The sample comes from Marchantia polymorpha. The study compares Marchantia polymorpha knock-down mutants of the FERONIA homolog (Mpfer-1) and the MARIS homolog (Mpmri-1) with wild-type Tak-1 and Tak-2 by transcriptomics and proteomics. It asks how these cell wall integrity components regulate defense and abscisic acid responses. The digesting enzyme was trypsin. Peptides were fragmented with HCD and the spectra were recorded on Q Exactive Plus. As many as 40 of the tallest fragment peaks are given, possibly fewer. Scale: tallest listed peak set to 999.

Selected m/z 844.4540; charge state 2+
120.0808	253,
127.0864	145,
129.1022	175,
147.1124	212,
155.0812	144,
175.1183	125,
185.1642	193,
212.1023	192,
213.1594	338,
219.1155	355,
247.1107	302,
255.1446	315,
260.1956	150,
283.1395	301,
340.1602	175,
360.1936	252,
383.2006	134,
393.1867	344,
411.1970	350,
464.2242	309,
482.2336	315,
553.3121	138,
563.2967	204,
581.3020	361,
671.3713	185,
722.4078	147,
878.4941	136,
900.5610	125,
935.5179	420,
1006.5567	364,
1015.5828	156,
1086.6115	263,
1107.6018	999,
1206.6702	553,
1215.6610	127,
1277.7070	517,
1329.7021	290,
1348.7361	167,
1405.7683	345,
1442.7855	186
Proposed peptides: {"GPGAGAAVTAGGVFSDILK": 0.99}
Modified residues: none
Molecular formula: C75H122N20O24
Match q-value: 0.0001
Neutral mass: 1686.893 Da
Order taken from the database: G1-P2, G12-V13, F14-I17
Assignments:
120.0808 Imm-F
127.0864 a2
129.1022 y1-H2O
147.1124 y1
155.0812 b2
212.1023 b3
255.1446 a4
260.1956 y2
283.1395 b4
340.1602 b5
383.2006 a6
393.1867 b6-H2O
411.1970 b6
464.2242 b7-H2O
482.2336 b7
553.3121 a8
563.2967 b8-H2O
581.3020 b8
722.4078 y6
878.4941 y8
935.5179 y9
1006.5567 y10
1107.6018 y11
1206.6702 y12
1277.7070 y13
1348.7361 y14
1405.7683 y15